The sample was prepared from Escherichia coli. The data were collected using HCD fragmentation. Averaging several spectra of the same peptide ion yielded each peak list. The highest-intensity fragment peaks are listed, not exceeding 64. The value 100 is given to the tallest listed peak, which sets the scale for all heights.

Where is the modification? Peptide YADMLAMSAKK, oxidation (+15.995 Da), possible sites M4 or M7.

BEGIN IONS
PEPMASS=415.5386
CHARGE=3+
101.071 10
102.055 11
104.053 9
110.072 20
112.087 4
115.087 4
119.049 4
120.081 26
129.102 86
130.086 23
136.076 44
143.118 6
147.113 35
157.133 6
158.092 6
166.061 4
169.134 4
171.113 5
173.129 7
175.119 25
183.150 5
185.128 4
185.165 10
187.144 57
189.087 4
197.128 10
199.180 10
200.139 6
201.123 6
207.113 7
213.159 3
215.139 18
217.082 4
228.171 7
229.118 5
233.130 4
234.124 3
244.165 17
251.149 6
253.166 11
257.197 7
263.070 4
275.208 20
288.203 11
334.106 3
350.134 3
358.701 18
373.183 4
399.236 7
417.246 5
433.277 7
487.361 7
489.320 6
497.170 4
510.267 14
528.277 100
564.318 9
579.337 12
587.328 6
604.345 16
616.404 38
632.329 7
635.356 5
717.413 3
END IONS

The modification is located at M4, i.e. YADM[Oxidation]LAMSAKK. Placement on M4 fits b4 at 497.170, y5 at 564.318 and y6 at 635.356; placement on M7 does not.

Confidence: 99%
Fragment assignments: 104.053 (imm M), 129.102 (y1-H2O), 130.086 (y1-NH3), 136.076 (imm Y), 147.113 (y1), 207.113 (a2), 257.197 (y2-H2O), 275.208 (y2), 350.134 (b3), 433.277 (y4), 497.170 (b4), 564.318 (y5), 635.356 (y6)